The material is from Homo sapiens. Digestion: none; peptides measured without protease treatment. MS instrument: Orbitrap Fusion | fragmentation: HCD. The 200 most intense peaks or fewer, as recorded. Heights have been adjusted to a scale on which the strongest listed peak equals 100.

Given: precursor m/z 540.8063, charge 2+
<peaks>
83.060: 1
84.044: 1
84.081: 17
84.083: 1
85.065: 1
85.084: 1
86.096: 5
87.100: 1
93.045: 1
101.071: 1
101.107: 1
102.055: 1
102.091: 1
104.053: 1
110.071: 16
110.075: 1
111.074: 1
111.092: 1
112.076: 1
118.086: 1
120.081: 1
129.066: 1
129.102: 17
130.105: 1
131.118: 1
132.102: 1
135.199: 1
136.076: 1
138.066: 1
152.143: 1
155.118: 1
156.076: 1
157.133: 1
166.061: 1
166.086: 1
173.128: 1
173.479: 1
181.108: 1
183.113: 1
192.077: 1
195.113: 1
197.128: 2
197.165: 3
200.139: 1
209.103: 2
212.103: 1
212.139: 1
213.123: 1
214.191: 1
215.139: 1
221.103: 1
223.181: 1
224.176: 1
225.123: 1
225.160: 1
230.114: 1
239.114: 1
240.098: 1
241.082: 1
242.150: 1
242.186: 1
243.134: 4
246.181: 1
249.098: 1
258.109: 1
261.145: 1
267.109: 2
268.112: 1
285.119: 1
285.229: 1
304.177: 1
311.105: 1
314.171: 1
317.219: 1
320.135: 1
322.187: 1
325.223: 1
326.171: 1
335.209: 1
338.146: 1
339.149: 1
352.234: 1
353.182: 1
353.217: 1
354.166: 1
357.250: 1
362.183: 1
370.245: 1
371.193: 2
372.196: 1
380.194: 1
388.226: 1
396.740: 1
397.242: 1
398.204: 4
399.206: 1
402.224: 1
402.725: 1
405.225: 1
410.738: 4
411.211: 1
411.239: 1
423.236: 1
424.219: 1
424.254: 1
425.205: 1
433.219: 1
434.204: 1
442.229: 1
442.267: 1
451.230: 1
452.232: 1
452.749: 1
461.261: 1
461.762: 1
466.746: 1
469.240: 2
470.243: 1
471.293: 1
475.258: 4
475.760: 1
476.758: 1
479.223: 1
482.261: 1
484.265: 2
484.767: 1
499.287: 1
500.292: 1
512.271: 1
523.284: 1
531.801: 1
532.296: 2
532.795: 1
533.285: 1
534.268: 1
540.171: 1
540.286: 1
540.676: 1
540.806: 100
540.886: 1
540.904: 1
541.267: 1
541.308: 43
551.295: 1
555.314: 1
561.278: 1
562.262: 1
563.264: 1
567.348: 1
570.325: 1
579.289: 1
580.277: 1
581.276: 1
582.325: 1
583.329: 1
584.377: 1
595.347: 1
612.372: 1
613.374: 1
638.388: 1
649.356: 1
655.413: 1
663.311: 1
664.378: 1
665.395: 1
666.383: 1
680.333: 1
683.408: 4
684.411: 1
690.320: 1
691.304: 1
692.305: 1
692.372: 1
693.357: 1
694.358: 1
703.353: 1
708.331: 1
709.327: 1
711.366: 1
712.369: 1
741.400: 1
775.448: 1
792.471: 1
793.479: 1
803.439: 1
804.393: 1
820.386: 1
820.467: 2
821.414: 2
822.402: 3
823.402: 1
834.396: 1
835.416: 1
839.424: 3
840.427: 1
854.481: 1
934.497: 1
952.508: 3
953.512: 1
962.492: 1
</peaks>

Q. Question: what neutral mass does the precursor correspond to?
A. First m/z − 1.00728, then × 2: 1079.598 Da.

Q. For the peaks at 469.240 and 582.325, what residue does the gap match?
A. The interval measures 113.085 and matches leucine or isoleucine (L/I), residue mass 113.084.

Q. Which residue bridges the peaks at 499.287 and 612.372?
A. A gap of 113.085 fits leucine or isoleucine (L/I), residue mass 113.084.

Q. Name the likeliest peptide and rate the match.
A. KIQELAHEL
Confidence in the match: 0.99

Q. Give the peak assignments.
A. 132.102 -> y1, 261.145 -> y2, 398.204 -> y3, 469.240 -> y4, 582.325 -> y5, 711.366 -> y6, 839.424 -> y7, 952.508 -> y8, 242.186 -> b2, 370.245 -> b3, 499.287 -> b4, 612.372 -> b5, 683.408 -> b6, 820.467 -> b7, 410.738 -> b7(2+), 475.258 -> b8(2+), 243.134 -> y2-H2O, 380.194 -> y3-H2O, 451.230 -> y4-H2O, 693.357 -> y6-H2O, 821.414 -> y7-H2O, 822.402 -> y7-NH3, 411.211 -> y7-H2O(2+), 934.497 -> y8-H2O, 224.176 -> b2-H2O, 225.160 -> b2-NH3, 352.234 -> b3-H2O, 353.217 -> b3-NH3, 482.261 -> b4-NH3, 595.347 -> b5-NH3, 665.395 -> b6-H2O, 666.383 -> b6-NH3, 803.439 -> b7-NH3, 402.224 -> b7-NH3(2+), 466.746 -> b8-NH3(2+), 101.107 -> a1, 214.191 -> a2, 471.293 -> a4, 584.377 -> a5, 655.413 -> a6, 792.471 -> a7, 531.801 -> precursor-H2O(2+), 532.296 -> precursor-NH3(2+), 540.806 -> precursor(2+), 181.108 -> int. AH-CO, 209.103 -> int. AH, 230.114 -> int. QE-CO, 239.114 -> int. HE-CO, 240.098 -> int. QE-H2O, 242.150 -> int. IQ, 249.098 -> int. HE-H2O, 258.109 -> int. QE, 267.109 -> int. HE, 314.171 -> int. ELA, 320.135 -> int. AHE-H2O, 322.187 -> int. LAH, 338.146 -> int. AHE, 353.182 -> int. IQE-H2O, 371.193 -> int. IQE, 442.229 -> int. QELA, 84.044 -> Imm-E-H2O, 84.081 -> Imm-K-NH3, 86.096 -> Imm-L/I, 101.071 -> Imm-Q, 102.055 -> Imm-E, 110.071 -> Imm-H, 85.084 -> Imm-K-NH3+i, 87.100 -> Imm-L/I+i, 111.074 -> Imm-H+i, 268.112 -> int. HE+i, 339.149 -> int. AHE+i, 372.196 -> int. IQE+i, 399.206 -> y3+i, 402.725 -> b7-NH3(2+)+i, 411.239 -> b7(2+)+i, 452.232 -> y4-H2O+i, 470.243 -> y4+i, 475.760 -> b8(2+)+i, 500.292 -> b4+i, 532.795 -> precursor-NH3(2+)+i, 583.329 -> y5+i, 613.374 -> b5+i, 684.411 -> b6+i, 694.358 -> y6-H2O+i, 712.369 -> y6+i, 793.479 -> a7+i, 823.402 -> y7-NH3+i, 840.427 -> y7+i, 953.512 -> y8+i

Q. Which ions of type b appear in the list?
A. b2, b3, b4, b5, b6, b7 and b8.